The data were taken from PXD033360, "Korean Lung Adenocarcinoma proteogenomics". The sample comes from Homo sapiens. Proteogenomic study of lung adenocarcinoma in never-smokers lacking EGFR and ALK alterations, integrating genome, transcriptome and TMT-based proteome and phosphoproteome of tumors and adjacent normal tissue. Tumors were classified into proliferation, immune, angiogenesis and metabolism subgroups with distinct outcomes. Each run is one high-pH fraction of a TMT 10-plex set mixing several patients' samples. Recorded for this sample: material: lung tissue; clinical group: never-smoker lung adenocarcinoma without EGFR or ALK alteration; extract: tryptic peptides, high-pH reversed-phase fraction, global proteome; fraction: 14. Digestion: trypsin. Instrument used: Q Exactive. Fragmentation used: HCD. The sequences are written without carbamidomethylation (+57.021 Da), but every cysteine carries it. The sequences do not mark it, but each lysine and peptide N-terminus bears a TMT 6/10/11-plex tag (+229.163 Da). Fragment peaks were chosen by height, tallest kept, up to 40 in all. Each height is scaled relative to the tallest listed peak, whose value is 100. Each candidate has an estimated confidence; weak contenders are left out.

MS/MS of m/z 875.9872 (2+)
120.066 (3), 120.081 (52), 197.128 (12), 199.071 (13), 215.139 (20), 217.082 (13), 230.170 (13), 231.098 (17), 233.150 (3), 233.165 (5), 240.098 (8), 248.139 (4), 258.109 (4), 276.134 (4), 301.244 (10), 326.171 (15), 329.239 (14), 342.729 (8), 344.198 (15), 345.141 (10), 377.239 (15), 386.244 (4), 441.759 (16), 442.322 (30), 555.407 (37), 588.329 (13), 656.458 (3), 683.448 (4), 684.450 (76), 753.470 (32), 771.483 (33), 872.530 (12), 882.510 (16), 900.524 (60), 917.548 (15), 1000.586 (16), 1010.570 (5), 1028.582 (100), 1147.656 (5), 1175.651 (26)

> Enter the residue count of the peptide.
Residues: 13.

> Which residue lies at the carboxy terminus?
Threonine, T.

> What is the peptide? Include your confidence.
VLLESEQFLTELT [firm, 99%]

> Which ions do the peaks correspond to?
y1 (120.066), immonium F (120.081), internal-ES-H2O (199.071), y2-H2O (215.139), internal-ES (217.082), intact tag (230.170), internal-TE (231.098), y2 (233.150), internal-EQ-H2O (240.098), internal-QF-CO (248.139), internal-EQ (258.109), internal-QF (276.134), a1 (301.244), b1 (329.239), internal-SEQ (345.141), b2 (442.322), b3 (555.407), a4 (656.458), b4 (684.450), b5-H2O (753.470), b5 (771.483), a6 (872.530), b6-H2O (882.510), b6 (900.524), a7 (1000.586), b7-H2O (1010.570), b7 (1028.582), a8 (1147.656), b8 (1175.651)

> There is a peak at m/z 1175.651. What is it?
The peak at m/z 1175.651 is b8: the first 8 residues (VLLESEQF), charge 1+.